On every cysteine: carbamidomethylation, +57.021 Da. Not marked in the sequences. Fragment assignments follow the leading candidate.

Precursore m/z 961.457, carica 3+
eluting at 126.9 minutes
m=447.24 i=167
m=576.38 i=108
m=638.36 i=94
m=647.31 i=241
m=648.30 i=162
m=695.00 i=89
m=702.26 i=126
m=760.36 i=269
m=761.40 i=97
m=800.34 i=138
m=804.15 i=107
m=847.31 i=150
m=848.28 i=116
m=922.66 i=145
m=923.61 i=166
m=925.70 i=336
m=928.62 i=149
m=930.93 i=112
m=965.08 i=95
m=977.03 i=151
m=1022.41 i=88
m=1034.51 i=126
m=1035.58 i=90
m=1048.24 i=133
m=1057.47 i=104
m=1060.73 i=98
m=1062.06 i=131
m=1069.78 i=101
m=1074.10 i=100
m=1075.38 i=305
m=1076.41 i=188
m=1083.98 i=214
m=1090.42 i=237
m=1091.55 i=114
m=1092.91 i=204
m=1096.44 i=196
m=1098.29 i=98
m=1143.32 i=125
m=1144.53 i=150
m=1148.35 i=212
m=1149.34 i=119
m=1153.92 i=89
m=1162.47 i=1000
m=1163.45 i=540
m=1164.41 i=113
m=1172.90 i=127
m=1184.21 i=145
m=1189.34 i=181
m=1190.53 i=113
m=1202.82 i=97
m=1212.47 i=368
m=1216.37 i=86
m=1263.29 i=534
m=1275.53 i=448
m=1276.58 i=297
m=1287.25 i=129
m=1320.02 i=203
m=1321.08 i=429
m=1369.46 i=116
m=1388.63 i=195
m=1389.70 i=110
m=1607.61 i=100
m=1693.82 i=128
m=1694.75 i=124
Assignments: 447.24: y3 | 576.38: y4 | 647.31: y5 | 1075.38: y8 | 1162.47: y9 | 1275.53: y10 | 1388.63: y11 | 695.00: y11++ | 1693.82: y14 | 847.31: y14++ | 1083.98: y18++ | 1148.35: y19++ | 1212.47: y21++ | 1320.02: y23++ | 1090.42: b10 | 1189.34: b11 | 1607.61: b15 | 1062.06: b19++ | 1153.92: b21++ | 1287.25: b23++ | 1057.47: y8-H2O | 1144.53: y9-H2O | 760.36: y6 or y12++ | 804.15: y13++ or b15++ | 1076.41: y8 13C | 1091.55: b10 13C | 1163.45: y9 13C | 1190.53: b11 13C | 1389.70: y11 13C | 1694.75: y14 13C
Rank 1: DKDTGAEMELVSSMLLSEWLAEHYK
Confidence in the match: 0.99
PTMs: none | Calculated monoisotopic mass: 2881.3514 Da | Bonds covered: 15 of 24 | Protein match: Eukaryotic peptide chain release factor subunit 1 (sup45, P79063) | Position in protein: 358-382 | Protein's organism: Schizosaccharomyces pombe | Neutral mass: 2881.349 Da

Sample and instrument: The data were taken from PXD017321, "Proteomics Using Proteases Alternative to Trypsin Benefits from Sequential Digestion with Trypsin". The sample was sourced from Schizosaccharomyces pombe OY26. Sample details: strain: oy26; material: whole cell lysate; extract: in-gel digest with AspN. Proteins were digested with Asp-N. MS2 spectra: CID, acquired on LTQ Orbitrap Elite. Low-resolution MS/MS; allow 0.5 m/z on fragment masses.